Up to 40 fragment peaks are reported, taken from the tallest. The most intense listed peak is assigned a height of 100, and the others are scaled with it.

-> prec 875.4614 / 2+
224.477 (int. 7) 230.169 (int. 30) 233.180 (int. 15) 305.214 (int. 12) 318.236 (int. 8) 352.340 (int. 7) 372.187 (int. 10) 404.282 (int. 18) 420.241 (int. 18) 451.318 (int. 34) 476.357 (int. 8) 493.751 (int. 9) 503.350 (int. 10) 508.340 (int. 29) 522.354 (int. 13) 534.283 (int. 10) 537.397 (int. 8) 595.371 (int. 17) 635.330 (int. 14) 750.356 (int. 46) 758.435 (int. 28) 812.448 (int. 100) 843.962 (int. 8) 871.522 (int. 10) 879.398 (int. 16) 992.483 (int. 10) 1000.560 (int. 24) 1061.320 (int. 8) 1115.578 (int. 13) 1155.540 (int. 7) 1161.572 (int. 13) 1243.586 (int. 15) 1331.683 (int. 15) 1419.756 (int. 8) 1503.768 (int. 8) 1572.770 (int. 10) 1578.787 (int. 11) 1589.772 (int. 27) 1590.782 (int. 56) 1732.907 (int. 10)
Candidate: (tmtpro)-DNTN(deam)EIYSGK(tmtpro)
Match probability: 99%
Other candidates: -
Modifications: a TMTpro tag on the N-terminus, deamidation on N4 and a TMTpro tag on K10 | Backbone bonds with an ion: 9 of 9 | Source protein: Integrin beta-1 (Itgb1, P09055) | Measured neutral mass: 1748.908 Da | Order taken from the database: none
Interpreted peaks: y1+ 451.318, y2+ 508.340, y3+ 595.371, y4+ 758.435, y5+ 871.522, y6+ 1000.560, y7+ 1115.578, b1+ 420.241, b2+ 534.283, b3+ 635.330, b4+ 750.356, b5+ 879.398, b6+ 992.483, b7+ 1155.540, whole tag 305.214

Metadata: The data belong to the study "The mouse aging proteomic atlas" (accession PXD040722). The specimen is from Mus musculus. Sample details: strain: C57BL/6J; genotype: wild type; mixed in run: ages 6, 15, 24 and 30 months. enzyme=trypsin. Instrument of acquisition: Orbitrap Fusion Lumos.